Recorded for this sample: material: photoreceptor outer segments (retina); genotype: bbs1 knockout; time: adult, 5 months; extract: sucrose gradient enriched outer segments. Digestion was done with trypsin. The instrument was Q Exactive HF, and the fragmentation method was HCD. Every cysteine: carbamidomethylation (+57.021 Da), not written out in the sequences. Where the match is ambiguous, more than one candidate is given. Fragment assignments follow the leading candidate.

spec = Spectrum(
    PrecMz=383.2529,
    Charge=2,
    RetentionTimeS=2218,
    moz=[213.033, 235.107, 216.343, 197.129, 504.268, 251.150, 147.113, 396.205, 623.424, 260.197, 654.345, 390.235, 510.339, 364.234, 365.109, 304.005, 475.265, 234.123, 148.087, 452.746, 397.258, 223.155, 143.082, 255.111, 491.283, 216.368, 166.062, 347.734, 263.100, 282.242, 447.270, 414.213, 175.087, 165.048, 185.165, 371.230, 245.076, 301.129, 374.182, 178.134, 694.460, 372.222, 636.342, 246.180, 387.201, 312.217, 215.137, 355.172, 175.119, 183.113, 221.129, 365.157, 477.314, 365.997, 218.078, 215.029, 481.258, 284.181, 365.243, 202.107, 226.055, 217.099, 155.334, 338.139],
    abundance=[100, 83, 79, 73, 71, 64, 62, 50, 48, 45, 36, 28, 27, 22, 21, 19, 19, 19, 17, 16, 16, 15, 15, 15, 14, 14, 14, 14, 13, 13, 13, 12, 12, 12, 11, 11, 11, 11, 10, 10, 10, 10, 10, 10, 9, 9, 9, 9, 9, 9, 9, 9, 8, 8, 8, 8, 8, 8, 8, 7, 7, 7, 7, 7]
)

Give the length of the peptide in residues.
7 residues.

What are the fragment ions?
147.11 (y(1)) | 260.20 (y(2)) | 397.26 (y(3)) | 510.34 (y(4)) | 623.42 (y(5)) | 312.22 (y(5)^2) | 694.46 (y(6)) | 347.73 (y(6)^2) | 143.08 (b(2))

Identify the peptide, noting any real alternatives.
AALLHLK (0.99)

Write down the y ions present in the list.
y1, y2, y3, y4, y5 and y6.

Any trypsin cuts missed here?
No missed sites.

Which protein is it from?
N-ethylmaleimide-sensitive factor attachment protein, alpha a (napaa, A4FVI4), residues 68 to 74.

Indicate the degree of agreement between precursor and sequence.
Calculation gives m/z 383.2527, hence an error of +0.5 ppm.